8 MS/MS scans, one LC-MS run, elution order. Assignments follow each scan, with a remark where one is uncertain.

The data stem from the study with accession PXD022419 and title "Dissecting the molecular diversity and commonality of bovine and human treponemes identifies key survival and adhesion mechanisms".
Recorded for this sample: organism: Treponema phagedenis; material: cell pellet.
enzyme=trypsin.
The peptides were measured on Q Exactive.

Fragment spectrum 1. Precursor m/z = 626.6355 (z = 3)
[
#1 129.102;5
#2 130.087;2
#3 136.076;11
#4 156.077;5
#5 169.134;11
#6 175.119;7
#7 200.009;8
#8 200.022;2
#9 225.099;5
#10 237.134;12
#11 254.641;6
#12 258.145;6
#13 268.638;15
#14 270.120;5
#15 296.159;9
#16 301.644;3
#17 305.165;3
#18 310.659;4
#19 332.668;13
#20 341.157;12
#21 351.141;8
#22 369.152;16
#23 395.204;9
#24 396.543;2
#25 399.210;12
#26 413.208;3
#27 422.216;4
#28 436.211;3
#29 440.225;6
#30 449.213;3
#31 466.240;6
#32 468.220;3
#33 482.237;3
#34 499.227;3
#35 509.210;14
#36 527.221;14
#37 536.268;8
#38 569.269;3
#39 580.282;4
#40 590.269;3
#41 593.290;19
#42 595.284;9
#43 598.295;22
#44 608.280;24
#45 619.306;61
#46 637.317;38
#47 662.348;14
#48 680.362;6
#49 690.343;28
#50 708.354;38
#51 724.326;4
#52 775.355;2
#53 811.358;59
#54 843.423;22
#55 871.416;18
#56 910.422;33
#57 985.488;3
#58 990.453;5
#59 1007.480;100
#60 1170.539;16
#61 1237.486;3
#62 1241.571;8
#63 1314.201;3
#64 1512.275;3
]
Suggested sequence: RGANHTAYPVSEEYQR [99%]
Fragment matches:
| m/z | ion |
|---|---|
| 136.076 | imm(Y) |
| 175.119 | y(1) |
| 268.638 | b(5)++ |
| 399.210 | b(4) |
| 436.211 | b(8)++ |
| 449.213 | y(3)-NH3 |
| 466.240 | y(3) |
| 536.268 | b(5) |
| 595.284 | y(4) |
| 619.306 | b(6)-H2O |
| 637.317 | b(6) |
| 680.362 | a(7) |
| 690.343 | b(7)-H2O |
| 708.354 | b(7) |
| 724.326 | y(5) |
| 811.358 | y(6) |
| 843.423 | a(8) |
| 871.416 | b(8) |
| 910.422 | y(7) |
| 990.453 | y(8)-NH3 |
| 1007.480 | y(8) |
| 1170.539 | y(9) |
| 1241.571 | y(10) |

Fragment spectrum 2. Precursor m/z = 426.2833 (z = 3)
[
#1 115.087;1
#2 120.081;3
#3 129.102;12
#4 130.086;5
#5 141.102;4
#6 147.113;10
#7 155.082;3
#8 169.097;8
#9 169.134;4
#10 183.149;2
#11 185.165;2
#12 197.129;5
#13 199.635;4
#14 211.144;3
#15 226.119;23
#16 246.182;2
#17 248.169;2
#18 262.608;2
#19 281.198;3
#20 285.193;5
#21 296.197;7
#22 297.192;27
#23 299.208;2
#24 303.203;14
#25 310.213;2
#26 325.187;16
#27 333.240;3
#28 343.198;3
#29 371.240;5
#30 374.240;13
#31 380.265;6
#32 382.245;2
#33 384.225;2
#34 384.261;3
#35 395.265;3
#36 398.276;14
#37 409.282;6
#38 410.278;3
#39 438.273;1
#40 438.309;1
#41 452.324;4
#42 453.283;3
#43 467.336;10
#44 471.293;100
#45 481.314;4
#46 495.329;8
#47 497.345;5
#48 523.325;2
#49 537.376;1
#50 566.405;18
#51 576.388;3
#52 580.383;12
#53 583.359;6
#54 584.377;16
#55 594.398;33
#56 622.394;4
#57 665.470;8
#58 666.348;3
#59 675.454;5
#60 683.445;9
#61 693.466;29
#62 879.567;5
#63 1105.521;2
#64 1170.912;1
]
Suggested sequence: VGKLPVVIPAGVK [99%]
Fragment matches:
| m/z | ion |
|---|---|
| 129.102 | a(2) |
| 130.086 | y(1)-NH3 |
| 141.102 | internal-PA-CO |
| 147.113 | y(1) |
| 169.097 | internal-PA |
| 169.134 | internal-PV-CO |
| 183.149 | internal-LP-CO |
| 197.129 | internal-PV |
| 211.144 | internal-LP |
| 226.119 | internal-PAG |
| 246.182 | y(2) |
| 248.169 | b(5)++ |
| 285.193 | b(3) |
| 296.197 | internal-PVV |
| 299.208 | internal-GKL |
| 303.203 | y(3) |
| 310.213 | internal-LPV |
| 325.187 | internal-PAGV |
| 374.240 | y(4) |
| 380.265 | b(4)-H2O |
| 395.265 | b(8)-NH3++ |
| 398.276 | b(4) |
| 409.282 | internal-LPVV |
| 438.309 | internal-KLPV |
| 467.336 | a(5) |
| 471.293 | y(5) |
| 495.329 | b(5) |
| 566.405 | a(6) |
| 576.388 | b(6)-H2O |
| 584.377 | y(6) |
| 594.398 | b(6) |
| 665.470 | a(7) |
| 675.454 | b(7)-H2O |
| 683.445 | y(7) |
| 693.466 | b(7) |
| 879.567 | y(9) |

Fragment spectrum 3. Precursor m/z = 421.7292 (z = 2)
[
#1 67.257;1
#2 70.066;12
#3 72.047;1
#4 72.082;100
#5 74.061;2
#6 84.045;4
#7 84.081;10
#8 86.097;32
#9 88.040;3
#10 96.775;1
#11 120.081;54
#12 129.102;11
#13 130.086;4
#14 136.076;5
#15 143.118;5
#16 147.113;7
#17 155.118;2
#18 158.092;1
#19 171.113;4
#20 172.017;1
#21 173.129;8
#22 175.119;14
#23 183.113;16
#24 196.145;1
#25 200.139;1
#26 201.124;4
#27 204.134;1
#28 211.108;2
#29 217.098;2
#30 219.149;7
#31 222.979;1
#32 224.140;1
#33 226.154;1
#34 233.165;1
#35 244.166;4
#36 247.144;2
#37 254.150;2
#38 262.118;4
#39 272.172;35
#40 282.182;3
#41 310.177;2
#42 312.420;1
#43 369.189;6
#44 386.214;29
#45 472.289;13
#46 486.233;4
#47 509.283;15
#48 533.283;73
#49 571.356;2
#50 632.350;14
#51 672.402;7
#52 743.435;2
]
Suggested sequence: (-17.03)-QVVFNPR [99%]
Fragment matches:
| m/z | ion |
|---|---|
| 70.066 | imm(P) |
| 72.082 | imm(V) |
| 84.045 | a(1) |
| 120.081 | imm(F) |
| 158.092 | y(1)-NH3 |
| 175.119 | y(1) |
| 183.113 | a(2) |
| 211.108 | b(2) |
| 219.149 | internal-VF-CO |
| 247.144 | internal-VF |
| 262.118 | internal-FN |
| 272.172 | y(2) |
| 282.182 | a(3) |
| 310.177 | b(3) |
| 369.189 | y(3)-NH3 |
| 386.214 | y(3) |
| 533.283 | y(4) |
| 632.350 | y(5) |

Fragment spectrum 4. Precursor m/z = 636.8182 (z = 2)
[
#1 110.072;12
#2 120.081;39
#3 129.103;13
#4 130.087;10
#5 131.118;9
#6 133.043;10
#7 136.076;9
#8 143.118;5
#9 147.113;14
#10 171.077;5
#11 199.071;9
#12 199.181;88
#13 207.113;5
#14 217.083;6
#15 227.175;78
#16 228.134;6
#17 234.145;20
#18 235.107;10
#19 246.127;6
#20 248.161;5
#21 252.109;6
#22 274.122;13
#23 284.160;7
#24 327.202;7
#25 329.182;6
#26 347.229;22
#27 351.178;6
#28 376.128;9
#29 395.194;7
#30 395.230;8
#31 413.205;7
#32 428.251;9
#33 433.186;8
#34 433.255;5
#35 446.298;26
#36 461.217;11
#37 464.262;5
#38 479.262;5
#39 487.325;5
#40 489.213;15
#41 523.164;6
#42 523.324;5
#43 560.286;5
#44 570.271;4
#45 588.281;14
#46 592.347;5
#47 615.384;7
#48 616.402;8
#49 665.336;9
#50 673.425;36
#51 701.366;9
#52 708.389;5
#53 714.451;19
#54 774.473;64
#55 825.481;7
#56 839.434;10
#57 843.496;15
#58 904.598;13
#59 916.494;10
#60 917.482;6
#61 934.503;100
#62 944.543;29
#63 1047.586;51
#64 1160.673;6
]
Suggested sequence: FSAQMEAIFTK [90%]
Fragment matches:
| m/z | ion |
|---|---|
| 120.081 | imm(F) |
| 129.103 | y(1)-H2O |
| 130.087 | y(1)-NH3 |
| 147.113 | y(1) |
| 207.113 | a(2) |
| 235.107 | b(2) |
| 248.161 | y(2) |
| 395.230 | y(3) |
| 708.389 | y(6) |
| 839.434 | y(7) |
Probable co-eluting peptide: ILIC(+57.02)TGGIVLSK/2 at m/z 637.38, with b(2) 227.175, y(2) 234.145, y(3) 347.229, y(4) 446.298, y(6) 616.402, y(7) 673.425, y(8) 774.473, y(9) 934.503, y(10) 1047.586, y(11) 1160.673

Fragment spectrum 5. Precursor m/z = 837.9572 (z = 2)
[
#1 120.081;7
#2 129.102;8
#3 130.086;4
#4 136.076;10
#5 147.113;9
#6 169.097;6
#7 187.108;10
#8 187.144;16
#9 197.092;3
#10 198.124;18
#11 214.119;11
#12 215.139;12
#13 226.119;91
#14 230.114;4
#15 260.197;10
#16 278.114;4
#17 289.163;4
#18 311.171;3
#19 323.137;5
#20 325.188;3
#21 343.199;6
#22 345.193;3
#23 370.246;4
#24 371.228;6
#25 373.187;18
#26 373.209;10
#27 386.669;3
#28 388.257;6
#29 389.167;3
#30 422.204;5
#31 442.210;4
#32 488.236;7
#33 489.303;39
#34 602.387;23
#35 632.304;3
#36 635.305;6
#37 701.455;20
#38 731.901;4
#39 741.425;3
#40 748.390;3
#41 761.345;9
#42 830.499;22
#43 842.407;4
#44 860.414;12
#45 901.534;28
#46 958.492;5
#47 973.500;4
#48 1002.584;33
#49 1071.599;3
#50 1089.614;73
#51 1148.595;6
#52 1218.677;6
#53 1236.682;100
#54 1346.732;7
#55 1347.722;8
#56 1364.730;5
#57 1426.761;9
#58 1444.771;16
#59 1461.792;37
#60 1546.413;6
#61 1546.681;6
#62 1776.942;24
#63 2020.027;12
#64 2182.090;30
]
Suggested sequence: VNPQFSTAEVITQLK [99%]
Fragment matches:
| m/z | ion |
|---|---|
| 120.081 | imm(F) |
| 129.102 | y(1)-H2O |
| 130.086 | y(1)-NH3 |
| 147.113 | y(1) |
| 187.144 | internal-IT-CO |
| 197.092 | b(2)-NH3 |
| 198.124 | internal-PQ-CO |
| 214.119 | b(2) |
| 215.139 | internal-IT |
| 226.119 | internal-PQ |
| 230.114 | internal-TQ |
| 260.197 | y(2) |
| 311.171 | b(3) |
| 325.188 | internal-ITQ-H2O |
| 343.199 | internal-ITQ |
| 370.246 | y(3)-H2O |
| 371.228 | y(3)-NH3 |
| 373.187 | internal-PQF |
| 388.257 | y(3) |
| 389.167 | internal-STAE |
| 422.204 | b(4)-NH3 |
| 489.303 | y(4) |
| 602.387 | y(5) |
| 632.304 | internal-PQFSTA |
| 701.455 | y(6) |
| 830.499 | y(7) |
| 901.534 | y(8) |
| 1002.584 | y(9) |
| 1071.599 | y(10)-H2O |
| 1089.614 | y(10) |
| 1218.677 | y(11)-H2O |
| 1236.682 | y(11) |
| 1346.732 | y(12)-H2O |
| 1347.722 | y(12)-NH3 |
| 1364.730 | y(12) |
| 1444.771 | y(13)-NH3 |
| 1461.792 | y(13) |

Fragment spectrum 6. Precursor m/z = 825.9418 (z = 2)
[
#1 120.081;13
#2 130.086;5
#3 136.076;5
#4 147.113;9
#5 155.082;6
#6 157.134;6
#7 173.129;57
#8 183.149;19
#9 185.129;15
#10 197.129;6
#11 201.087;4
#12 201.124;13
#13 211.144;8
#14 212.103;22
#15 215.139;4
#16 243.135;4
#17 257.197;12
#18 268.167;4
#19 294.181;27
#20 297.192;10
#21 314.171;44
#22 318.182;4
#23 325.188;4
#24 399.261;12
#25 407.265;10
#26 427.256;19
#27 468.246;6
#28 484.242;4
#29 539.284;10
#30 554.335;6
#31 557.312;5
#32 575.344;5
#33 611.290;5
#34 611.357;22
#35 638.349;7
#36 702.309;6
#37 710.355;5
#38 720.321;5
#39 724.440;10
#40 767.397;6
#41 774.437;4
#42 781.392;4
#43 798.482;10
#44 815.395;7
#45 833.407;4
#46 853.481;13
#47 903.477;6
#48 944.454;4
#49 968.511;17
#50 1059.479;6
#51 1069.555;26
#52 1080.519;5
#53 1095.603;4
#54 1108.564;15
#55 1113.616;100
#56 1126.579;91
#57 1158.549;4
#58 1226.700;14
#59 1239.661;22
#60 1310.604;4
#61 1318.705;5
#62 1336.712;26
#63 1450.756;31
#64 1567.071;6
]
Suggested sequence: TVGGPLGTDELGFIFK [99%]
Fragment matches:
| m/z | ion |
|---|---|
| 120.081 | imm(F) |
| 130.086 | y(1)-NH3 |
| 147.113 | y(1) |
| 155.082 | internal-GP |
| 173.129 | a(2) |
| 183.149 | internal-PL-CO |
| 201.124 | b(2) |
| 211.144 | internal-PL |
| 212.103 | internal-GGP |
| 215.139 | internal-EL-CO |
| 243.135 | internal-EL |
| 268.167 | internal-GPL |
| 294.181 | y(2) |
| 318.182 | internal-LGF |
| 325.188 | internal-GGPL |
| 407.265 | y(3) |
| 484.242 | internal-PLGTD |
| 554.335 | y(4) |
| 611.357 | y(5) |
| 724.440 | y(6) |
| 853.481 | y(7) |
| 968.511 | y(8) |
| 1069.555 | y(9) |
| 1108.564 | y(10)-H2O |
| 1126.579 | y(10) |
| 1239.661 | y(11) |
| 1318.705 | y(12)-H2O |
| 1336.712 | y(12) |
| 1450.756 | y(14) |

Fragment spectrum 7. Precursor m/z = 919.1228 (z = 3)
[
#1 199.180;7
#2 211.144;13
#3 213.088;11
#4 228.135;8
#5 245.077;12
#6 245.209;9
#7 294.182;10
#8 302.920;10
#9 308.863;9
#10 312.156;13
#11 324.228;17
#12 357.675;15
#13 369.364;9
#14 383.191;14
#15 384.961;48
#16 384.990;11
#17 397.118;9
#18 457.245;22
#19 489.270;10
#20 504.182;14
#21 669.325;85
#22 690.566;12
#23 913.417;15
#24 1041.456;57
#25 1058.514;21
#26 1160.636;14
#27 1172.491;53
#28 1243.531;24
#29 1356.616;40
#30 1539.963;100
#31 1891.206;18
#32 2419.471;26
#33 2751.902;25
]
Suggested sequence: EDLAQGVYSLPLILAMEENPDYFK [90%]
Fragment matches:
| m/z | ion |
|---|---|
| 211.144 | internal-LP |
| 213.088 | internal-PD |
| 245.077 | b(2) |
| 294.182 | y(2) |
| 324.228 | internal-LPL |
| 457.245 | y(3) |
| 669.325 | y(5) |
| 1041.456 | y(8) |
| 1058.514 | b(10)-H2O |
| 1172.491 | y(9) |
| 1243.531 | y(10) |
| 1356.616 | y(11) |

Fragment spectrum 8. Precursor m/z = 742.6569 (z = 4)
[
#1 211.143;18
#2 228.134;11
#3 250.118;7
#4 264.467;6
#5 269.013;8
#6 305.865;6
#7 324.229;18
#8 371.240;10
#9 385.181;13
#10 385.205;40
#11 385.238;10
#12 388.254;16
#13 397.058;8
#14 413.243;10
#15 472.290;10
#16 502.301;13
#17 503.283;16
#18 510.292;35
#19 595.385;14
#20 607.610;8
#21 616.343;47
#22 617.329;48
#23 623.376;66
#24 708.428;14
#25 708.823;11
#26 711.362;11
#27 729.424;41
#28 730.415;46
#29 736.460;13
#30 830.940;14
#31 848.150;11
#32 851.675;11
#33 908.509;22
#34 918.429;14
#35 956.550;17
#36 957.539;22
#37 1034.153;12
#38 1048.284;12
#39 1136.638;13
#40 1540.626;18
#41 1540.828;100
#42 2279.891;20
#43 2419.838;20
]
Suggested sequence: VVPIIEGIIGDLNYEESAVNLLNNGAIK [60%]
Fragment matches:
| m/z | ion |
|---|---|
| 388.254 | y(4) |
| 413.243 | y(8)-NH3++ |
| 502.301 | y(5) |
| 616.343 | y(6) |
| 708.428 | b(7) |
| 729.424 | y(7) |
| 956.550 | y(9) |